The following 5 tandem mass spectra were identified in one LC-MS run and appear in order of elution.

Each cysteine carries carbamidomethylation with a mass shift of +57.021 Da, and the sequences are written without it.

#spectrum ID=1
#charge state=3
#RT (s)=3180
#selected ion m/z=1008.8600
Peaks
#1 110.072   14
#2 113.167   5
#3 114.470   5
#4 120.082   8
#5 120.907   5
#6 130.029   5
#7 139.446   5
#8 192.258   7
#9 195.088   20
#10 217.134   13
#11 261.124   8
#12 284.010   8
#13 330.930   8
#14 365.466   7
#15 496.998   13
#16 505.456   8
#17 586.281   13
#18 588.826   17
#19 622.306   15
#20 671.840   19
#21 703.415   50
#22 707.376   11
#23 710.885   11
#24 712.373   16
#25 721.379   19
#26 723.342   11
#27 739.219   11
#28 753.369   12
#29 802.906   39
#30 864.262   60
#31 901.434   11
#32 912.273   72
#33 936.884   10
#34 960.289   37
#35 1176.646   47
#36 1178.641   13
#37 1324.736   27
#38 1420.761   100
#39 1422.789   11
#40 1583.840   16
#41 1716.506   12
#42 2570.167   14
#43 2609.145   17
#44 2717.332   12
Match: HGFMLHTKYQVVYPFPTFQPAFQLK
Assignment confidence: 0.90
Chemical formula: C148H210N34O33S
Protein: DDB1- and CUL4-associated factor 15 (DCAF15, Q66K64)
Protein positions: 214-238
Peak annotations:
110.07 → imm H
120.08 → imm F
195.09 → b_2
261.12 → internal-YP
586.28 → b_5
588.83 → y_10++
622.31 → b_10++
671.84 → b_11++
703.42 → y_6
710.89 → y_12++
712.37 → b_12-H2O++
721.38 → b_12++
723.34 → b_6
802.91 → b_13++
1176.65 → y_10
1420.76 → y_12
1583.84 → y_13

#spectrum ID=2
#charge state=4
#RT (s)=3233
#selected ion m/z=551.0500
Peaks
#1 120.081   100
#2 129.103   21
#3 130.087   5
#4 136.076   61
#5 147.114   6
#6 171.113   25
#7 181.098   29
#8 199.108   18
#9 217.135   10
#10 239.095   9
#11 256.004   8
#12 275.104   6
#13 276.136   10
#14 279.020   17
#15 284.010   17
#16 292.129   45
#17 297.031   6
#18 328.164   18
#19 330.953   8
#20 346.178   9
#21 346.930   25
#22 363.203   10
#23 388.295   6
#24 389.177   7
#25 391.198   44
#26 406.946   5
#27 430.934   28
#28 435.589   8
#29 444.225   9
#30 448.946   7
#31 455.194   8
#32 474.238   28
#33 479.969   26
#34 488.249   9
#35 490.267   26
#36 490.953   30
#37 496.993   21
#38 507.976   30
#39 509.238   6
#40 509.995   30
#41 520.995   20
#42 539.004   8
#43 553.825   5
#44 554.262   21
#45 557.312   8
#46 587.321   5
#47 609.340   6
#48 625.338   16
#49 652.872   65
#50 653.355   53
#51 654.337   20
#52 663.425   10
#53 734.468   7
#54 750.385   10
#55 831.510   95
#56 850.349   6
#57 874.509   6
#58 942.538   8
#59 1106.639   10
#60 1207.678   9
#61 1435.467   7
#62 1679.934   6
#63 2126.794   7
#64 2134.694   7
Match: YQVVYPFPTFQPAFQLKK
Assignment confidence: 0.99
Chemical formula: C110H157N23O25
Protein: DDB1- and CUL4-associated factor 15 (DCAF15, Q66K64)
Protein positions: 222-239
Peak annotations:
120.08 → imm F
129.10 → y_1-H2O
130.09 → y_1-NH3
136.08 → imm Y
147.11 → y_1
171.11 → internal-PT-CO
181.10 → internal-PT-H2O
199.11 → internal-PT
275.10 → b_2-NH3
276.14 → internal-FQ
292.13 → b_2
328.16 → internal-FPT-H2O
346.18 → internal-FPT
363.20 → a_3
388.30 → y_3
391.20 → b_3
435.59 → y_11+++
444.23 → internal-FQPA
474.24 → internal-PTFQ
490.27 → b_4
553.83 → y_9++
557.31 → internal-PAFQL
652.87 → y_11++
663.43 → y_5
734.47 → y_6
750.39 → b_6
831.51 → y_7
942.54 → y_8-NH3
1106.64 → y_9
1207.68 → y_10

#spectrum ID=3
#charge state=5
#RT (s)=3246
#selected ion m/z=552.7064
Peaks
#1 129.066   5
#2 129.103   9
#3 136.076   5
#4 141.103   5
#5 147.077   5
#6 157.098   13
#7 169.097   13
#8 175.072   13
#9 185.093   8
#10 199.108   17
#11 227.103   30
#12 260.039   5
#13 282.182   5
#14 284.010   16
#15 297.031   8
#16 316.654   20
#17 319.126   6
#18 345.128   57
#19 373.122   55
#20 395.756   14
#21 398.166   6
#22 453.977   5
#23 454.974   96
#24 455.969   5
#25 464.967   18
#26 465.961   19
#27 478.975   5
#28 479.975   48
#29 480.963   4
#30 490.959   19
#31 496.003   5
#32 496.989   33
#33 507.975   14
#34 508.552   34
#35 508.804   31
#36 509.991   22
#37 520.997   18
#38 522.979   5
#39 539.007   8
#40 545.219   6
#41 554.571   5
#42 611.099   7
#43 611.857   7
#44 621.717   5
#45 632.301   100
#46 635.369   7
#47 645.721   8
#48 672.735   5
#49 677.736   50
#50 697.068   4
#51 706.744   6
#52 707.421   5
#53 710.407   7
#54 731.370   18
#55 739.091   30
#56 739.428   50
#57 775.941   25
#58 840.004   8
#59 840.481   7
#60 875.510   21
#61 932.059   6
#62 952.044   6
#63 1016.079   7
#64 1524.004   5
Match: SSGSPEPSPAIAKAKEFVADIFRRAK
Assignment confidence: 0.90
Chemical formula: C123H199N35O37
Protein: DDB1- and CUL4-associated factor 15 (DCAF15, Q66K64)
Protein positions: 307-332
Peak annotations:
129.10 → y_1-H2O
147.08 → a_2
175.07 → b_2
319.13 → b_4
395.76 → y_6++
398.17 → b_5-H2O
545.22 → b_6
611.86 → y_10++
677.74 → y_18+++
706.74 → y_19+++
739.09 → y_20+++
739.43 → y_20+++ iso1
775.94 → y_13++
840.00 → y_14++
875.51 → y_15++
932.06 → y_16++
1016.08 → y_18++

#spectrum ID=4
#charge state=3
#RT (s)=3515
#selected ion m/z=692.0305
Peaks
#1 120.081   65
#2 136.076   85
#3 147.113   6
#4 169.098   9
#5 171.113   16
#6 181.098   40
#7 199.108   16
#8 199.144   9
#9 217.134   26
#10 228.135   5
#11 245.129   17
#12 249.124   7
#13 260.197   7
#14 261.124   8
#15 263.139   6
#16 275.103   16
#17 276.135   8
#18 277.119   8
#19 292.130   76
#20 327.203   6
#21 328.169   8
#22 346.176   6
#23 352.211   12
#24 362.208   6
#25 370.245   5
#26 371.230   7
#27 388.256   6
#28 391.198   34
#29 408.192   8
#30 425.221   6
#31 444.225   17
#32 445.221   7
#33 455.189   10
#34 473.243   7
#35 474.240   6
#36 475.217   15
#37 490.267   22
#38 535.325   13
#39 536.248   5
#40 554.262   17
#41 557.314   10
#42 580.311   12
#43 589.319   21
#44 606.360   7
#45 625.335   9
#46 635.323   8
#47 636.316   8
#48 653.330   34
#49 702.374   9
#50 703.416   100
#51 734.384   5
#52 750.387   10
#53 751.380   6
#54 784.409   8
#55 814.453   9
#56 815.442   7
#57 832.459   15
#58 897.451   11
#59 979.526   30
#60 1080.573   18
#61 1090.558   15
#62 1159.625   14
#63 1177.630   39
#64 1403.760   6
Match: YQVVYPFPTFQ(deam)PAFQLK
Assignment confidence: 0.99
Chemical formula: C104H144N20O25
Protein: DDB1- and CUL4-associated factor 15 (DCAF15, Q66K64)
Protein positions: 222-238
Peak annotations:
120.08 → imm F
136.08 → imm Y
147.11 → y_1
169.10 → internal-PA
171.11 → internal-PT-CO
181.10 → internal-PT-H2O
199.11 → internal-PT
199.14 → internal-VV
217.13 → internal-PF-CO
228.14 → internal-QV
245.13 → internal-PF
249.12 → internal-TF
260.20 → y_2
261.12 → internal-YP
263.14 → internal-VY
275.10 → b_2-NH3
276.14 → internal-FQ
277.12 → internal-FQ(deam)
292.13 → b_2
327.20 → internal-QVV
328.17 → internal-FPT-H2O
346.18 → internal-FPT
352.21 → y_6++
362.21 → internal-VVY
370.25 → y_3-H2O
371.23 → y_3-NH3
388.26 → y_3
391.20 → b_3
408.19 → internal-YPF
444.23 → internal-PAFQ
473.24 → b_4-NH3
475.22 → internal-PTFQ(deam)
490.27 → b_4
535.33 → y_4
580.31 → y_10-H2O++
589.32 → y_10++
606.36 → y_5
625.34 → a_5
635.32 → b_5-H2O
653.33 → b_5
702.37 → y_12-H2O++
703.42 → y_6
750.39 → b_6
832.46 → y_7
897.45 → b_7
979.53 → y_8
1080.57 → y_9
1159.63 → y_10-H2O
1177.63 → y_10

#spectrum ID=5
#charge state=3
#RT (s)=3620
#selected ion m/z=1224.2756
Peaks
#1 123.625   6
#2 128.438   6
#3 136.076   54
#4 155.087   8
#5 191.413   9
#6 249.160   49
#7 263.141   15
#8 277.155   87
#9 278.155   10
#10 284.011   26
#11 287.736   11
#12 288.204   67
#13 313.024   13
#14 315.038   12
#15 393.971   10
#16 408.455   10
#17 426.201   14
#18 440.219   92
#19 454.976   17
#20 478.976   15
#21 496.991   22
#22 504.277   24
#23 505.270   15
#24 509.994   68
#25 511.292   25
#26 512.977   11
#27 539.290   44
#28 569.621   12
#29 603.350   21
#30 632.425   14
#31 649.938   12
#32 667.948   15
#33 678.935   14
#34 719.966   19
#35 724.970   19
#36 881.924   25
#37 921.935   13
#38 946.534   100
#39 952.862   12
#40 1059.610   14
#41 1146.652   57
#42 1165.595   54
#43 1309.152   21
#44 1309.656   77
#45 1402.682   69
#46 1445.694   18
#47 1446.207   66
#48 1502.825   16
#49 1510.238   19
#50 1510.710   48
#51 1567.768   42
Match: LYYVLESGEGTEPEDELEDDKISLPFVVTDLR
Assignment confidence: 0.90
Chemical formula: C164H252N36O59
Protein: DDB1- and CUL4-associated factor 15 (DCAF15, Q66K64)
Protein positions: 392-423
Peak annotations:
136.08 → imm Y
249.16 → a_2
263.14 → internal-YV
277.16 → b_2
288.20 → y_2
426.20 → internal-YYV
440.22 → b_3
504.28 → y_4
505.27 → internal-YVLE
511.29 → a_4
539.29 → b_4
603.35 → y_5
946.53 → y_8
1059.61 → y_9
1146.65 → y_10
1165.60 → y_20++
1309.15 → y_23++
1445.69 → y_26++
1510.24 → y_27++

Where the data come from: Sample from Homo sapiens. The proteins were cleaved with trypsin. The method of fragmentation was HCD.